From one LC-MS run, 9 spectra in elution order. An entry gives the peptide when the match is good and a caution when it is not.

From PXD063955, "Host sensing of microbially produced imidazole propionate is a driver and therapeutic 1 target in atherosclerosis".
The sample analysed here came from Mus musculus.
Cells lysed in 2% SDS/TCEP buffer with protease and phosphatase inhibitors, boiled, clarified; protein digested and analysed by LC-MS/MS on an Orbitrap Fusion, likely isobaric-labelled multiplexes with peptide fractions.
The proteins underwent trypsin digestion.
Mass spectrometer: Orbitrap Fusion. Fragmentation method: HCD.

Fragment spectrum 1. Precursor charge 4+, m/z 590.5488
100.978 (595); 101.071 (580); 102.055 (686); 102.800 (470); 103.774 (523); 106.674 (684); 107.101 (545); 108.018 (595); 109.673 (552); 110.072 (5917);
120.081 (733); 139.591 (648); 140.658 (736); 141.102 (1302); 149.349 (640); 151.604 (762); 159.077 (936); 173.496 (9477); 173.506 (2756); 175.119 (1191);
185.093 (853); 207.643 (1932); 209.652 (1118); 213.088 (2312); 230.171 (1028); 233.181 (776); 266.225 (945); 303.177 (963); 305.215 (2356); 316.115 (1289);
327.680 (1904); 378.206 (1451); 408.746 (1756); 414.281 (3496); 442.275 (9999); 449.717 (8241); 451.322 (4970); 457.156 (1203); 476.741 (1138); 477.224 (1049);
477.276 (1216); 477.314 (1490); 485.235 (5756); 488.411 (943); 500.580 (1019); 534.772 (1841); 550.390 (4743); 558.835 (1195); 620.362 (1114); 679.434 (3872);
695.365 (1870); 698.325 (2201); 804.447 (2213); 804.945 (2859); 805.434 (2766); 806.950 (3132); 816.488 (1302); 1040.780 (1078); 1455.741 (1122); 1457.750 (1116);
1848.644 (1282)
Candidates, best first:
1. [+304.2071]-HPDEDAVESEEHEVK[+304.2071] as its M+1 isotope | 99%
Measured neutral mass: 2358.166 Da (M+1 peak)
Explained peaks: y1+ at 451.322 | y2+ at 550.390 | y3+ at 679.434 | y4+ at 816.488 | y4++ at 408.746 | y9++ at 695.365 | b1+ at 442.275 | b3++ at 327.680 | b5++ at 449.717 | b6++ at 485.235 | b7++ at 534.772 | b10-H2O++ at 698.325 | a1+ at 414.281 | internal-PD-CO at 185.093 | internal-PD at 213.088 | internal-EDA at 316.115 | internal-PDED at 457.156 | E immonium at 102.055 | H immonium at 110.072 | tag ion at 305.215

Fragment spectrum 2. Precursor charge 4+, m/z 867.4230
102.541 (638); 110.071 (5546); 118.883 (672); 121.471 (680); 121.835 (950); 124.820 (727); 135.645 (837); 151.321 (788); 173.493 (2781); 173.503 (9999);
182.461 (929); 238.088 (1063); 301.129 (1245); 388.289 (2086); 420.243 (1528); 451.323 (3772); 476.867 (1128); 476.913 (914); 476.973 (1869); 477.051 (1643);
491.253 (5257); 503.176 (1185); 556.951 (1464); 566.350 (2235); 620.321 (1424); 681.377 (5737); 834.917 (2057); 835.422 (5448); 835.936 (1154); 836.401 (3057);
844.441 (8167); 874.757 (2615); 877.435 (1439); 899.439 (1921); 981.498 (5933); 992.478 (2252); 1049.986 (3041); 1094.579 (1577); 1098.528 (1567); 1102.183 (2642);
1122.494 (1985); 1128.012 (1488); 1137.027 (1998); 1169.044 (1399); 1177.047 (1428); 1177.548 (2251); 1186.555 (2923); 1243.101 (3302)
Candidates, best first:
1. [+304.2071]-DEATDGGGDNK[+304.2071]EGEDSSVIHYDDK[+304.2071] as its M+1 isotope | 99%
Measured neutral mass: 3465.663 Da (M+1 peak)
Explained peaks: y1+ at 451.323 | y2+ at 566.350 | y3+ at 681.377 | y4+ at 844.441 | y5+ at 981.498 | y5++ at 491.253 | y6+ at 1094.579 | y19+++ at 877.435 | b1+ at 420.243 | b3+ at 620.321 | b5+ at 836.401 | b9+ at 1122.494 | b11++ at 834.917 | b12++ at 899.439 | b14++ at 992.478 | b15++ at 1049.986 | b17++ at 1137.027 | b18++ at 1186.555 | b19++ at 1243.101 | b20+++ at 874.757 | b17-H2O++ at 1128.012 | b18-H2O++ at 1177.548 | internal-HY at 301.129 | H immonium at 110.071 | b11++ M+1 at 835.422

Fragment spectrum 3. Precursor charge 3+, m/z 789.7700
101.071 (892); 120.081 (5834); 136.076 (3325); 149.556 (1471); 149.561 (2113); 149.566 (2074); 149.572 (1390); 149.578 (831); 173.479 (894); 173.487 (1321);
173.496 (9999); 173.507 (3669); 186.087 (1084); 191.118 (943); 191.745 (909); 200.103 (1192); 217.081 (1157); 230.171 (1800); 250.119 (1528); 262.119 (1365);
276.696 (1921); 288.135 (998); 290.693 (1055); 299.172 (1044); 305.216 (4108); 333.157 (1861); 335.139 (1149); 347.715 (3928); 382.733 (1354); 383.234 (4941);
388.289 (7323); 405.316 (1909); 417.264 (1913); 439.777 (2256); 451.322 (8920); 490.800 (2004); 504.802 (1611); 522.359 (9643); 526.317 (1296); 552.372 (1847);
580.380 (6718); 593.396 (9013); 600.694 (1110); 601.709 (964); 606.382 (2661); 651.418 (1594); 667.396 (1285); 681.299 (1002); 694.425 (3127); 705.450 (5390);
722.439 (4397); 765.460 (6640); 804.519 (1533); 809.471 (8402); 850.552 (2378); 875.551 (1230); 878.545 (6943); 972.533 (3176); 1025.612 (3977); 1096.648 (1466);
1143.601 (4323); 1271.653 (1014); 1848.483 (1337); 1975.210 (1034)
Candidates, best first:
1. K[+304.2071]FNALFAQGNYSEAAK[+304.2071] | 98%
Measured neutral mass: 2366.288 Da
Explained peaks: y1+ at 451.322 | y2+ at 522.359 | y3+ at 593.396 | y4+ at 722.439 | y5+ at 809.471 | y6+ at 972.533 | y8+ at 1143.601 | y9+ at 1271.653 | b2+ at 580.380 | b2++ at 290.693 | b3+ at 694.425 | b3++ at 347.715 | b4+ at 765.460 | b4++ at 383.234 | b5+ at 878.545 | b5++ at 439.777 | b6+ at 1025.612 | b7+ at 1096.648 | b6-NH3++ at 504.802 | a1+ at 405.316 | a5+ at 850.552 | internal-NA at 186.087 | internal-AQ at 200.103 | internal-SE at 217.081 | internal-FN at 262.119 | internal-NAL at 299.172 | internal-FNA at 333.157 | internal-GNY at 335.139 | Q immonium at 101.071 | F immonium at 120.081 | Y immonium at 136.076 | tag ion at 305.216

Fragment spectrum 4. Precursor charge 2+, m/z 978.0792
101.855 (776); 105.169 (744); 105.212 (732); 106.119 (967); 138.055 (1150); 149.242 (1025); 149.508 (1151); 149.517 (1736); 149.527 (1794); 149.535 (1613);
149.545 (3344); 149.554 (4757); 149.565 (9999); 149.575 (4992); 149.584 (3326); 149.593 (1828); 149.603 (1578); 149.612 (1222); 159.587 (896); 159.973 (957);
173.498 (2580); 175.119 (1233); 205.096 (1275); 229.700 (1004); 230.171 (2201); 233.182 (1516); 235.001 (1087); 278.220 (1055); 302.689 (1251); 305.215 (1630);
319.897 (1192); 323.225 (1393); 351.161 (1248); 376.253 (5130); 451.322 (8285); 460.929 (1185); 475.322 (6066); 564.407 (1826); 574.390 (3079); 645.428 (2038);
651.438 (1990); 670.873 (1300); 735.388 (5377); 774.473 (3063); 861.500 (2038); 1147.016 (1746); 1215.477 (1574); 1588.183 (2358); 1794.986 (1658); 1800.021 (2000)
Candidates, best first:
1. [+304.2071]-AVVAESLNNTSIK[+304.2071] as its M+1 isotope | 99%
Measured neutral mass: 1954.144 Da (M+1 peak)
Explained peaks: y1+ at 451.322 | y2+ at 564.407 | y3+ at 651.438 | b1+ at 376.253 | b2+ at 475.322 | b3+ at 574.390 | b4+ at 645.428 | b5+ at 774.473 | b6+ at 861.500 | tag ion at 305.215

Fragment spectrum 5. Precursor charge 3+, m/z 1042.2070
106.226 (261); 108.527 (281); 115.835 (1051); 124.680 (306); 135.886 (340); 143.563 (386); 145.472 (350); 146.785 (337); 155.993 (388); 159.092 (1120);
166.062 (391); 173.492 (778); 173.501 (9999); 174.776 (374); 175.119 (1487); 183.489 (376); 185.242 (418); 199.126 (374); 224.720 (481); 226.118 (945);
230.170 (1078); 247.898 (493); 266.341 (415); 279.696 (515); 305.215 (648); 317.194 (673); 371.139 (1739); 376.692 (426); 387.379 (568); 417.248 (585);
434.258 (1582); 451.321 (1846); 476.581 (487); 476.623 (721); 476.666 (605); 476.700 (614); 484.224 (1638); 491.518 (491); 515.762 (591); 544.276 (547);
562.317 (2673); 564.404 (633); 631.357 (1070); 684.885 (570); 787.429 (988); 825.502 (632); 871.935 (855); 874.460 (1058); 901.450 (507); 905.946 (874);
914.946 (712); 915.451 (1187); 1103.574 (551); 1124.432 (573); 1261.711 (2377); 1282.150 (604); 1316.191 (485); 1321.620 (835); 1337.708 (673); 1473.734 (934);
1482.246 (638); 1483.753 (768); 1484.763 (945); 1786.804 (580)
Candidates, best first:
1. [+304.2071]-EQPQSSSGESWELLPGK[+304.2071]EELER as its M+1 isotope | 90%
Measured neutral mass: 3123.599 Da (M+1 peak)
Explained peaks: y1+ at 175.119 | y3+ at 417.248 | y8+ at 1261.711 | y8++ at 631.357 | b1+ at 434.258 | b2+ at 562.317 | b4+ at 787.429 | b5+ at 874.460 | b10+ at 1321.620 | W immonium at 159.092 | tag ion at 305.215

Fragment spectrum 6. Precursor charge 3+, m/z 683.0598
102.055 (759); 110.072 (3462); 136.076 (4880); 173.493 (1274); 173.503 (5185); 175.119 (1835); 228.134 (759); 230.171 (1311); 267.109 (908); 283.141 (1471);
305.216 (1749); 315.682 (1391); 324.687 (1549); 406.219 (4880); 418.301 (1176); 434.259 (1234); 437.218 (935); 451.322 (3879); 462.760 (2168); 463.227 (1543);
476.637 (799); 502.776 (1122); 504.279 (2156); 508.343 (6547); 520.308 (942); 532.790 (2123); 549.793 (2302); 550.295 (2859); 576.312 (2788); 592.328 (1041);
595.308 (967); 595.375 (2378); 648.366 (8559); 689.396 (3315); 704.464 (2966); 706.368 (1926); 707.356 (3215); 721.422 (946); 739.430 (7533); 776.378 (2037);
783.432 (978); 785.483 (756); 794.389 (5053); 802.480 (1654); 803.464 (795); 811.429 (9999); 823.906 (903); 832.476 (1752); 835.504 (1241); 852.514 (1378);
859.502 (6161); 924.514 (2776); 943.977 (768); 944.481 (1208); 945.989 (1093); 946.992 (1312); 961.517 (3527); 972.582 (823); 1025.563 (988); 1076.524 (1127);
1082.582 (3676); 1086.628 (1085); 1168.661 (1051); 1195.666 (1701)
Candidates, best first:
1. [+304.2071]-IGELDEHLMPVGK[+304.2071] as its M+1 isotope | 99%
Measured neutral mass: 2046.158 Da (M+1 peak)
Explained peaks: y1+ at 451.322 | y2+ at 508.343 | y4+ at 704.464 | y5+ at 835.504 | b1+ at 418.301 | b5+ at 832.476 | b6+ at 961.517 | b7++ at 549.793 | E immonium at 102.055 | H immonium at 110.072 | tag ion at 305.216 | b7++ M+1 at 550.295

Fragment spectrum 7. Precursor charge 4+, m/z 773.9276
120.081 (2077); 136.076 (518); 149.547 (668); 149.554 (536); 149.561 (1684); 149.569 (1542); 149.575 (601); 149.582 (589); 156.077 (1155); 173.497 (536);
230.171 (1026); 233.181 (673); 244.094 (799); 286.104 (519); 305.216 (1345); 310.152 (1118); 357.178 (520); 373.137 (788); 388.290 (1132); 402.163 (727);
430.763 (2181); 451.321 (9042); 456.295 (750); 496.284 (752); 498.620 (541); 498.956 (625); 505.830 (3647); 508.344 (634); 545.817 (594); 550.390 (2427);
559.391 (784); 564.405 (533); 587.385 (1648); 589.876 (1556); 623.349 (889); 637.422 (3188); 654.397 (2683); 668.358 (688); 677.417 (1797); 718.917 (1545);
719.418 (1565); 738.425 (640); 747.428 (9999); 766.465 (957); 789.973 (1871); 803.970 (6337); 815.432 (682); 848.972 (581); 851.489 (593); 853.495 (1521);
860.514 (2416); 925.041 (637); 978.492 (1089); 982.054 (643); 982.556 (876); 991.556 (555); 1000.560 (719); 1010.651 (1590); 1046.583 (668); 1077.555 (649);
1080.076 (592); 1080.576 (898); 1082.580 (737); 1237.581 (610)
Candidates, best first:
1. [+304.2071]-K[+304.2071]SSVPAEEGLIQDEFSESVK[+304.2071] as its M+1 isotope | 95%
Measured neutral mass: 3091.681 Da (M+1 peak)
Explained peaks: y1+ at 451.321 | y2+ at 550.390 | y3+ at 637.422 | y4+ at 766.465 | y5+ at 853.495 | y6+ at 1000.560 | b3++ at 456.295 | b4+ at 1010.651 | b4++ at 505.830 | b6++ at 589.876 | b7++ at 654.397 | b8++ at 718.917 | b9++ at 747.428 | b10++ at 803.970 | b11++ at 860.514 | b13++ at 982.054 | b14++ at 1046.583 | y6-H2O+ at 982.556 | b9-H2O++ at 738.425 | internal-QD at 244.094 | internal-IQD at 357.178 | internal-QDE at 373.137 | F immonium at 120.081 | tag ion at 305.216 | b8++ M+1 at 719.418

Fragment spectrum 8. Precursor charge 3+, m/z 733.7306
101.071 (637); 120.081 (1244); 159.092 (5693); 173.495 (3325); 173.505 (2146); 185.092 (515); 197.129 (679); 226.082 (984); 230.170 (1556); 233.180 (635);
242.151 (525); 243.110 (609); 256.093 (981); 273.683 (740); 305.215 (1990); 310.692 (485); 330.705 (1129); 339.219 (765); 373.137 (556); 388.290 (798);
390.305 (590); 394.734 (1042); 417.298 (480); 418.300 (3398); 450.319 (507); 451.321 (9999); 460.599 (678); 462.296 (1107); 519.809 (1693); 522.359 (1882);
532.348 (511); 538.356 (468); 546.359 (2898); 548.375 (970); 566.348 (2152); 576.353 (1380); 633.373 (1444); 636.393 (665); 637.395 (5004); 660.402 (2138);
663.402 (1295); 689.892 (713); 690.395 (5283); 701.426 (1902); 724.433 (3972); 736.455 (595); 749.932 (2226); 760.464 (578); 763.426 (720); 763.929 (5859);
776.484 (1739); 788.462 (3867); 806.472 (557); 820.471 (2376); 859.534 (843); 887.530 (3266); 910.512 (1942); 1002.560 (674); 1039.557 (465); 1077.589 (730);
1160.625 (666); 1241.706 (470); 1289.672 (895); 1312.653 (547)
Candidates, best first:
1. [+304.2071]-LQNQVN[+0.9840]GTEWSWK[+304.2071] | 99%
Measured neutral mass: 2198.170 Da
Explained peaks: y1+ at 451.321 | y2+ at 637.395 | y3+ at 724.433 | y4+ at 910.512 | y5+ at 1039.557 | y8+ at 1312.653 | b1+ at 418.300 | b2+ at 546.359 | b3+ at 660.402 | b4+ at 788.462 | b5+ at 887.530 | b6+ at 1002.560 | b8+ at 1160.625 | b9+ at 1289.672 | y2-NH3++ at 310.692 | a1+ at 390.305 | a4+ at 760.464 | a5+ at 859.534 | internal-QN at 243.110 | Q immonium at 101.071 | W immonium at 159.092 | tag ion at 305.215

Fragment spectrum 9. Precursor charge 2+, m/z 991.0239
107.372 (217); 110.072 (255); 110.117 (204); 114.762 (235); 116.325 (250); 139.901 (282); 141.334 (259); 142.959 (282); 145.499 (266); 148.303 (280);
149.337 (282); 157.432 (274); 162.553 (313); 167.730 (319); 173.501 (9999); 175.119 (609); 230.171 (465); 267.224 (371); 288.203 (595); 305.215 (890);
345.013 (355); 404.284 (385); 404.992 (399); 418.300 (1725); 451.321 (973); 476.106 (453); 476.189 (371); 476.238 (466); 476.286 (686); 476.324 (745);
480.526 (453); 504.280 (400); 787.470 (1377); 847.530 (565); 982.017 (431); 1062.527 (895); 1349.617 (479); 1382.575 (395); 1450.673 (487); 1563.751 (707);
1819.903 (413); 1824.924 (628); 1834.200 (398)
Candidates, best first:
1. [+304.2071]-LLTGN[+0.9840]DC[+57.0215]DVLASELR | 55%
2. [+304.2071]-LLTGNDC[+57.0215]DVLASELR as its M+1 isotope | 30%
The 1 Da shift has two readings: isotope or deamidation.
Measured neutral mass: 1980.033 Da
Explained peaks for the leading candidate: y1+ at 175.119 | y2+ at 288.203 | y4+ at 504.280 | y7+ at 787.470 | y9+ at 1062.527 | y12+ at 1349.617 | y14+ at 1563.751 | b1+ at 418.300 | prec-H2O++ at 982.017 | tag ion at 305.215